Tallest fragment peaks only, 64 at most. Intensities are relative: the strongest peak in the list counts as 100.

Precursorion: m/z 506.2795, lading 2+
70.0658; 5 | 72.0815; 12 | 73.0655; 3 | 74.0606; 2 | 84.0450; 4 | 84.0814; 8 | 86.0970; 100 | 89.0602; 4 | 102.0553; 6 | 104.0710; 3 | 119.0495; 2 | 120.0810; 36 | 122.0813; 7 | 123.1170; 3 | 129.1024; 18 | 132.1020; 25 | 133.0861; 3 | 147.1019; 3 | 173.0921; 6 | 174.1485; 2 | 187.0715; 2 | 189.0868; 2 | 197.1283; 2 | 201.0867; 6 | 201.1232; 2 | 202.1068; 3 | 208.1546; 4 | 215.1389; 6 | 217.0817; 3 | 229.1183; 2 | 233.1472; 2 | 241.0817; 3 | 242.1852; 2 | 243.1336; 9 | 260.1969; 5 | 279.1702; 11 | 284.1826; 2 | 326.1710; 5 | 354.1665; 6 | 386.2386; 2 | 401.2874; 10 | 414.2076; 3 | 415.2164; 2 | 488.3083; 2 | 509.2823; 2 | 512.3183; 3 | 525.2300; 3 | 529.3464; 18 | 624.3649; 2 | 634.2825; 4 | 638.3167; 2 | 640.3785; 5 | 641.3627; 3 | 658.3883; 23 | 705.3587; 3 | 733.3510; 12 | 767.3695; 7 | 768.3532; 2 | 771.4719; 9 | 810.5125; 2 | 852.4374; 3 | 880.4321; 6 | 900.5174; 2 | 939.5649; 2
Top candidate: [-17.0265]-QEIEQRLL
ID confidence: favoured, 80%
Competing matches: [-17.0265]-QELEQRLL (outside chance, 15%)
I/L variants: identical fragment masses.
Marked peaks, taking the likeliest candidate:
70.0658; 5 ? | 72.0815; 12 ? | 73.0655; 3 ? | 74.0606; 2 ? | 84.0450; 4 a1 | 84.0814; 8 ? | 86.0970; 100 L/I immonium | 89.0602; 4 ? | 102.0553; 6 E immonium | 104.0710; 3 ? | 119.0495; 2 ? | 120.0810; 36 ? | 122.0813; 7 ? | 123.1170; 3 ? | 129.1024; 18 ? | 132.1020; 25 y1 | 133.0861; 3 ? | 147.1019; 3 ? | 173.0921; 6 ? | 174.1485; 2 ? | 187.0715; 2 ? | 189.0868; 2 ? | 197.1283; 2 ? | 201.0867; 6 ? | 201.1232; 2 ? | 202.1068; 3 ? | 208.1546; 4 ? | 215.1389; 6 EI-CO internal | 217.0817; 3 ? | 229.1183; 2 ? | 233.1472; 2 ? | 241.0817; 3 b2 | 242.1852; 2 ? | 243.1336; 9 EI internal | 260.1969; 5 ? | 279.1702; 11 ? | 284.1826; 2 ? | 326.1710; 5 a3 | 354.1665; 6 b3 | 386.2386; 2 y6(2+) | 401.2874; 10 y3 | 414.2076; 3 EQR internal | 415.2164; 2 ? | 488.3083; 2 ? | 509.2823; 2 ? | 512.3183; 3 y4-NH3 | 525.2300; 3 ? | 529.3464; 18 y4 | 624.3649; 2 ? | 634.2825; 4 ? | 638.3167; 2 ? | 640.3785; 5 y5-H2O | 641.3627; 3 y5-NH3 | 658.3883; 23 y5 | 705.3587; 3 ? | 733.3510; 12 ? | 767.3695; 7 b6 | 768.3532; 2 ? | 771.4719; 9 y6 | 810.5125; 2 ? | 852.4374; 3 ? | 880.4321; 6 ? | 900.5174; 2 y7 | 939.5649; 2 ?

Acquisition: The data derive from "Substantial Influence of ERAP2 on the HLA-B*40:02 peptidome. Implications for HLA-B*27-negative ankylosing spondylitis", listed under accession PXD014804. The sample is from Homo sapiens. The analysis was done without digesting the sample with a protease. Instrument: Q Exactive (fragmentation by HCD).